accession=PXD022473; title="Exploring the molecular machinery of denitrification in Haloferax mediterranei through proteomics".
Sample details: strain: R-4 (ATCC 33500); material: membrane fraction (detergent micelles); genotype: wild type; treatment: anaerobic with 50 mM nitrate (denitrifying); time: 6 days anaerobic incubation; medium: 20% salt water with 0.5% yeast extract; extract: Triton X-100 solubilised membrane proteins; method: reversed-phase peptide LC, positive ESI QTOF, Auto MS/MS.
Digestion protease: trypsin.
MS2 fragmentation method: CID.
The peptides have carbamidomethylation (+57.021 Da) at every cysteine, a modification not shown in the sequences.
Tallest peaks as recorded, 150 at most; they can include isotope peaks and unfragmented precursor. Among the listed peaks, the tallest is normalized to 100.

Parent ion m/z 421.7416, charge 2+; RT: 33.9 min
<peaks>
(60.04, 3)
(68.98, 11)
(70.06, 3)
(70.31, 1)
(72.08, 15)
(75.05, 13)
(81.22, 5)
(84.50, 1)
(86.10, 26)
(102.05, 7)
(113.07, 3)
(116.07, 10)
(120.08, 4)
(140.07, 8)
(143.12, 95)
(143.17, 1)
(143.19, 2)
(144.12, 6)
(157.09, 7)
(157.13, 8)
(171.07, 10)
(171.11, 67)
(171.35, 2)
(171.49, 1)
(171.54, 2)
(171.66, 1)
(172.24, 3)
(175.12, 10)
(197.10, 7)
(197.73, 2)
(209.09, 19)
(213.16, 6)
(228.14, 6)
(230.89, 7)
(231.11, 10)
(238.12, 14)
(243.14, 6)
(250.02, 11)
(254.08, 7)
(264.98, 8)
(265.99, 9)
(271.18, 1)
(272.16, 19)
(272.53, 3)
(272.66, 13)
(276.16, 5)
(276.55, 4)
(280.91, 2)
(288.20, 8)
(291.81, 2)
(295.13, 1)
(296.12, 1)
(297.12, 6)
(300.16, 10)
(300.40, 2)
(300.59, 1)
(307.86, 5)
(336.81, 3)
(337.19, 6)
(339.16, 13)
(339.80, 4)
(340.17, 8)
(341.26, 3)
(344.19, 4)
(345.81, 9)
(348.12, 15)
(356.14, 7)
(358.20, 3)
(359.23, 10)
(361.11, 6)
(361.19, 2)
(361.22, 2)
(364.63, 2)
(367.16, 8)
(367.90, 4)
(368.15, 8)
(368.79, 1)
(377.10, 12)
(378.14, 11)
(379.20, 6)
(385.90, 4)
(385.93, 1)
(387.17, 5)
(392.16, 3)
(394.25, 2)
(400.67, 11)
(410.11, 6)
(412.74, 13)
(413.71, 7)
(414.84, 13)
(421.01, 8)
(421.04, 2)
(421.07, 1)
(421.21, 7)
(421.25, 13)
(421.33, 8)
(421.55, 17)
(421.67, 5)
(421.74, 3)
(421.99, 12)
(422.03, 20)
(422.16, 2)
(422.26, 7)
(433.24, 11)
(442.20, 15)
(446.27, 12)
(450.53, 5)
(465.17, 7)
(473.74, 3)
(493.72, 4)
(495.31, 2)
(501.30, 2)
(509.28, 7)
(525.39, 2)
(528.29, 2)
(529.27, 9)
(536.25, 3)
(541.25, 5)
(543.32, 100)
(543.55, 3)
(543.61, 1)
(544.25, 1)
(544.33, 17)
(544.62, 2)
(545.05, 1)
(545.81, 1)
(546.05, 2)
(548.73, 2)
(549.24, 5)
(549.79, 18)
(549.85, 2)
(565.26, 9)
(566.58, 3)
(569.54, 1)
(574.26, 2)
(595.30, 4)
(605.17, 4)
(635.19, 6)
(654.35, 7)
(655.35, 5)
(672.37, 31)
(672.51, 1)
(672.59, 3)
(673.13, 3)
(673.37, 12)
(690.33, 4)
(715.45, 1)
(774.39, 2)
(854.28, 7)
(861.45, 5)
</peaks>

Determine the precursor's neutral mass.
First m/z − 1.00728, then × 2: 841.469 Da.

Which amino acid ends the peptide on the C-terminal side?
R, that is, arginine.

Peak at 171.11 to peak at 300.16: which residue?
Gap: 129.05 | Match: glutamate (E) | Residue mass: 129.04

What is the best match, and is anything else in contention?
1. GIEPSALR | confident, 99%

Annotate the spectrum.
y1+ +R (175.12), y2+ +L (288.20), y3+ +A (359.23), y4+ +S (446.27), y5+ +P (543.32), y5++ (272.16), y6+ +E (672.37), b2+ +GI (171.11), b3+ +E (300.16), y2-NH3+ (271.18), y6-H2O+ (654.35), b4-H2O+ (379.20), a2+ (143.12), prec-H2O++ (412.74), prec++ (421.74), imm(S) (60.04), imm(L/I) (86.10), imm(E) (102.05), a2+ isotope (144.12), y5++ isotope (272.66), y6-H2O+ isotope (655.35)

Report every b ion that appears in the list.
b2 and b3.

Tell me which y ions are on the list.
y1, y2, y3, y4, y5 and y6.

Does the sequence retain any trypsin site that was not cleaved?
No.

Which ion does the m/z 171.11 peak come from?
m/z 171.11 corresponds to b2+, i.e. the first 2 residues (GI), charge 1+.